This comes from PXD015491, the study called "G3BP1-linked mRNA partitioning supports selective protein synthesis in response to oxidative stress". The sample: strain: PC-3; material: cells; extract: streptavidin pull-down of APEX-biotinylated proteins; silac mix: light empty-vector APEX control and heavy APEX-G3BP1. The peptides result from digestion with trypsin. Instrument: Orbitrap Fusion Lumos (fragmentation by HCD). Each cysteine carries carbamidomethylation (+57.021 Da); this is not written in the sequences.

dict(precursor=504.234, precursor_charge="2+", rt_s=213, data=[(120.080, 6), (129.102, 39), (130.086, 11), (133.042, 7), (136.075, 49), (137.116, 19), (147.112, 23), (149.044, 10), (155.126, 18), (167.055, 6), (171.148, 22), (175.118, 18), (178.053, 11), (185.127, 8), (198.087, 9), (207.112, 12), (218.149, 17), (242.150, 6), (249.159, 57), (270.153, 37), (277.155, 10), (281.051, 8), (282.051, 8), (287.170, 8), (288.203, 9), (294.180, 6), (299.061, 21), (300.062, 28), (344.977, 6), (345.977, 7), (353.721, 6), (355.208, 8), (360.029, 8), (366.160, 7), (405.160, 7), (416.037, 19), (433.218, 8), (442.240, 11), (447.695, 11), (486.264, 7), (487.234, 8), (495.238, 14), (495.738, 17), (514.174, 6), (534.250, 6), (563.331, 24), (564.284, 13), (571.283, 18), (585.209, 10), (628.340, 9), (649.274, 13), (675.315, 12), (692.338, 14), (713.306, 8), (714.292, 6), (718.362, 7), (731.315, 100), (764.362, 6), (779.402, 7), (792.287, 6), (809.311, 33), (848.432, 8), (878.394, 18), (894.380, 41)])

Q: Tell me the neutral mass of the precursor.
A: 1006.453 Da, found by subtracting 1.00728 from the m/z and multiplying the difference by 2.

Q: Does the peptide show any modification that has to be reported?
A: No.

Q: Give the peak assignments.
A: y1 +K (147.112) | y2 +A (218.149) | y3 +H (355.208) | y4 +S (442.240) | y5 +E (571.283) | y6 +C (731.315) | y6 2+ (366.160) | y7 +Y (894.380) | y7 2+ (447.695) | b2 +LY (277.155) | y1-H2O (129.102) | y1-NH3 (130.086) | y6-H2O (713.306) | y6-NH3 (714.292) | a2 (249.159) | internal CESH (514.174) | imm. C(cam) (133.042) | imm. Y (136.075)

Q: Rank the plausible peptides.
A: LYCESHAK
Confidence: 0.99

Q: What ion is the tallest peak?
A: m/z 731.315, ion y6, the last 6 residues (CESHAK), charge 1+.